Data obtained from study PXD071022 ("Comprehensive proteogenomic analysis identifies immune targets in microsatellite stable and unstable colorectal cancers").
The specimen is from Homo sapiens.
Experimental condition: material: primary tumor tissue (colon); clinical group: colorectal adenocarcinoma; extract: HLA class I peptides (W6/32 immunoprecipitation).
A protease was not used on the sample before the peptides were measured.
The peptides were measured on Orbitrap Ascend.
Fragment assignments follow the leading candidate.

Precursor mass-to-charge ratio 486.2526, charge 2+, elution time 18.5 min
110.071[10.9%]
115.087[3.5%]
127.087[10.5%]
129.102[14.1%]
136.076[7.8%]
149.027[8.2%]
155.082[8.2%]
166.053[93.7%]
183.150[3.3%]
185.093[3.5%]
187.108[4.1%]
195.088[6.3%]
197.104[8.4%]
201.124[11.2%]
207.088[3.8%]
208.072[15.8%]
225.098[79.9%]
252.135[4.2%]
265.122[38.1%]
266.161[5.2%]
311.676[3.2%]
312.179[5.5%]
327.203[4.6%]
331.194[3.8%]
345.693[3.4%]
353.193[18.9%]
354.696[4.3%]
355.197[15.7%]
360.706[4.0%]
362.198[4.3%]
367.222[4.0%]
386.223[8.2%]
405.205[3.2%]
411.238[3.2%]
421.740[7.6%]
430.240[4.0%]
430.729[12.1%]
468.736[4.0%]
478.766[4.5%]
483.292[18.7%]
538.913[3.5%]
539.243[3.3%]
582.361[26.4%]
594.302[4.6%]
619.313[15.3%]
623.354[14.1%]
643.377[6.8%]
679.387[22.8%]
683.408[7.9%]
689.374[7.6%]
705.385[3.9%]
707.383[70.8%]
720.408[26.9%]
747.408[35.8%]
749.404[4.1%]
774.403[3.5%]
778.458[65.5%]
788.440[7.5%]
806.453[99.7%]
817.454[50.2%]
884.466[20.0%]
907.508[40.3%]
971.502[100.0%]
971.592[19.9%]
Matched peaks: 166.053 y1, 265.122 y2, 619.313 y6, 747.408 y7, 884.466 y8, 225.098 b2, 353.193 b3, 594.302 b6, 707.383 b7, 806.453 b8, 201.124 y2-64, 683.408 y7-64, 207.088 b2-18, 689.374 b7-18, 788.440 b8-18, 197.104 a2, 679.387 a7, 778.458 a8, 971.502 precursor, 185.093 int PS, 266.161 int HK, 355.197 int PSGL, 110.071 H immonium
Likeliest peptide: SHKPSGLVM(ox)
Assignment confidence: near certain, 99%
Not ruled out: none close
PTMs: oxidation on M9
Elemental formula: C41H70N12O13S
Monoisotopic mass: 970.4906 Da
Bond coverage: 6 of 8
Protein: Dual specificity mitogen-activated protein kinase kinase 1 (MAP2K1, Q02750)
Position in protein: 86-94
Species: Homo sapiens
Order not fixed by the main ion series: P4-G6